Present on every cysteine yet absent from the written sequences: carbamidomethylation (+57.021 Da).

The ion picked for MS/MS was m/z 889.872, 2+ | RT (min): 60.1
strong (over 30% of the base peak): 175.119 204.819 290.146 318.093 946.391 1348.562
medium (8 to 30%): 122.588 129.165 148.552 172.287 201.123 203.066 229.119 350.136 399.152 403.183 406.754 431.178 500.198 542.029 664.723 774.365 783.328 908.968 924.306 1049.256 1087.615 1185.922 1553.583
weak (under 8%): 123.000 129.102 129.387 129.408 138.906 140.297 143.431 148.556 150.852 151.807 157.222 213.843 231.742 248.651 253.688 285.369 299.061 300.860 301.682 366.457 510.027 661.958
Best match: SDDISDSIYSAGYDDR - 90%
Mods: none | Monoisotopic mass: 1777.7279 Da | Matched intensity: 45% | Backbone bonds with an ion: 7 of 15 | Order not shown by the fragments: S1-D2, S5-I8, S10-D14
Peaks accounted for: y1 = 175.12; y2 = 290.15; y7 = 783.33; y8 = 946.39; y12 = 1348.56; b2 = 203.07; b3 = 318.09; b4 = 431.18; b5-H2O = 500.20; a4 = 403.18; internal IS = 201.12; internal DI = 229.12

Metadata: Proteolysis was carried out with trypsin. Instrument: Q Exactive.